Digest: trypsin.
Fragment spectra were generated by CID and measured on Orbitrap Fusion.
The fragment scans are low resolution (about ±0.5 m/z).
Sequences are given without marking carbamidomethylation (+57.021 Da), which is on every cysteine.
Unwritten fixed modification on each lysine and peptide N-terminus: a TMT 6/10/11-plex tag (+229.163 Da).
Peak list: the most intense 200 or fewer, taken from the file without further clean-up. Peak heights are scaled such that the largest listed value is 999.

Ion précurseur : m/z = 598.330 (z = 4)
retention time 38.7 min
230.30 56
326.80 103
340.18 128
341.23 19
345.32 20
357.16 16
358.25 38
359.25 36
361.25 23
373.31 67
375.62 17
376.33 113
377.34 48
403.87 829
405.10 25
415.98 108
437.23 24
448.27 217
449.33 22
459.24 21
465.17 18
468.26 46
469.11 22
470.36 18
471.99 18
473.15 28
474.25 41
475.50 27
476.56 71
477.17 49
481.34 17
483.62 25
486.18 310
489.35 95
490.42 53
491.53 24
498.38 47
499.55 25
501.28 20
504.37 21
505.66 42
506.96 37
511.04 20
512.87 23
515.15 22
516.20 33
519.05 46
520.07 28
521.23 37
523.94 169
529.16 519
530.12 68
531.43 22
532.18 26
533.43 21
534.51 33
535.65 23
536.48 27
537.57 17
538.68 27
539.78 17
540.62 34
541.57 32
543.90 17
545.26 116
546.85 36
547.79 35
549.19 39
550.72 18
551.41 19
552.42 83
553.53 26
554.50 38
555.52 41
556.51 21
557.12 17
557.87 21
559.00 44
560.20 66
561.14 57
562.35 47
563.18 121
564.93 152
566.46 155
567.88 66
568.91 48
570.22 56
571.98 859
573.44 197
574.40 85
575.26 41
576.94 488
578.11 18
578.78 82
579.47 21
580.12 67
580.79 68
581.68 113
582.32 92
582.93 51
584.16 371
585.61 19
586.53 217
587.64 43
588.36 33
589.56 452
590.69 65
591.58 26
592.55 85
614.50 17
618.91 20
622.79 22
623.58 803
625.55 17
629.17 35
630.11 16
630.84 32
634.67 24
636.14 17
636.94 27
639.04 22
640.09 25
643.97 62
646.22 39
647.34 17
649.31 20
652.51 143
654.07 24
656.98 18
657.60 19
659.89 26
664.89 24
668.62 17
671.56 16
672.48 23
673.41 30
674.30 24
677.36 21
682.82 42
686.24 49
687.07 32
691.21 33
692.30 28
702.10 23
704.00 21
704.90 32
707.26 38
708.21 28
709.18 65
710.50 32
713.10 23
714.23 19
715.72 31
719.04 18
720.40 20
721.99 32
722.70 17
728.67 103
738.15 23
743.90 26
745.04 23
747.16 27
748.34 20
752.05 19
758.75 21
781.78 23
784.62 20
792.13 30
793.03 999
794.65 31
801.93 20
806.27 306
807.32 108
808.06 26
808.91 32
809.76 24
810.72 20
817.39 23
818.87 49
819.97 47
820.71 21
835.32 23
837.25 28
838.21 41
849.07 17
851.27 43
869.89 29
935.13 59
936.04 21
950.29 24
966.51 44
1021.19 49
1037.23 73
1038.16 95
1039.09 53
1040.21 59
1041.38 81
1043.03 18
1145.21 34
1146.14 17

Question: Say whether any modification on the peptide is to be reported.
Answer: No modifications to list.

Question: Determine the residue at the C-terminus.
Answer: Arginine, symbol R.

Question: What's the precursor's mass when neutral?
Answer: Neutral mass: 2389.291 Da; formula: (m/z − 1.00728) × 4.

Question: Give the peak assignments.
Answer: y_6²⁺ at 326.80, b_11³⁺ at 415.98, b_12³⁺ at 448.27, b_13³⁺ at 486.18, b_9²⁺ at 523.94, b_14³⁺ at 529.16, y_11²⁺ at 573.44, b_11²⁺ at 623.58, y_6 at 652.51, b_13²⁺ at 728.67, b_14²⁺ at 793.03, y_8 at 806.27, y_8 13C at 807.32

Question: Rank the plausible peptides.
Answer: GHGRPAAAVAQPLEPGPGPPER
Reliability: 90%

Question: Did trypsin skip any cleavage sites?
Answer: Zero missed sites.

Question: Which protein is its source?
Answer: BTB/POZ domain-containing protein KCTD2 (KCTD2, Q14681), residues 43 to 64.

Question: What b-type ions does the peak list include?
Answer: b9, b11, b12, b13 and b14.

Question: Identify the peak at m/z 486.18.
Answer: The m/z 486.18 peak is b_13³⁺, meaning the first 13 residues (GHGRPAAAVAQPL), charge 3+.